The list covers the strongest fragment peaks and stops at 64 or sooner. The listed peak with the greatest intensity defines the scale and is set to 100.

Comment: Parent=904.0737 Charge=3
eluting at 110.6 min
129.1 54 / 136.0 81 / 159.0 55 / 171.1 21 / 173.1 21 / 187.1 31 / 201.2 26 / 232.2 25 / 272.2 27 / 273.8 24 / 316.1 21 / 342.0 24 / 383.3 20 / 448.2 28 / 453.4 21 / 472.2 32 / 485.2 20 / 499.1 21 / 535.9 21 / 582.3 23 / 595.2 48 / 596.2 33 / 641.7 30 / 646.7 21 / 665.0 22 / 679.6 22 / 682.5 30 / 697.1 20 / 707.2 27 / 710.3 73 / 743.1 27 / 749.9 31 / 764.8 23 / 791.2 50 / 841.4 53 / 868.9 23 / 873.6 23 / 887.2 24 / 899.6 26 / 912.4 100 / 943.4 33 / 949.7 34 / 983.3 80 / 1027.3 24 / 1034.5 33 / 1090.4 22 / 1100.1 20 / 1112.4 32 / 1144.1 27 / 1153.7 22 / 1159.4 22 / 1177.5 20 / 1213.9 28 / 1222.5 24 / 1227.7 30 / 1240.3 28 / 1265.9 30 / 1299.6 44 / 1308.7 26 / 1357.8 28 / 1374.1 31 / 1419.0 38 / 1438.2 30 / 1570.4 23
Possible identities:
#1 AVDWIFSHIDDLDAEAAMDFSEGR [99%]
Mods: none; Elemental formula: C119H172N30O41S; Calculated monoisotopic mass: 2709.2017 Da; Explained intensity: 34%; Bonds covered: 13 of 23; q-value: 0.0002; Measured neutral mass: 2709.199 Da; Stretches of unproven order: A1-V2, D3-W4, I5-D11, S21-E22, G23-R24
What each peak is: 912.4 -> y8, 983.3 -> y9, 710.3 -> y6, 159.0 -> W immonium, 841.4 -> y7, 595.2 -> y5, 1299.6 -> b11, 472.2 -> b4, 1112.4 -> y10, 1240.3 -> b22++, 448.2 -> y4, 707.2 -> b12++, 232.2 -> y2, 868.9 -> y16-H2O++, 764.8 -> b13++, 171.1 -> b2

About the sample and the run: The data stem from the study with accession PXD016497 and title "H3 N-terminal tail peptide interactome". The sample analysed here came from Xenopus laevis. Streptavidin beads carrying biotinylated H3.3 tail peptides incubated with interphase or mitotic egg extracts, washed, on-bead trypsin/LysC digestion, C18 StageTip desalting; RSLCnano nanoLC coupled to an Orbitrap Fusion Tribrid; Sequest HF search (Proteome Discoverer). Sample details: material: egg extract; extract: biotinylated H3.3 N-terminal tail peptide pull-down, streptavidin beads. The protease here was trypsin. Frag. method: HCD. Low-resolution MS/MS; allow 0.5 m/z on fragment masses.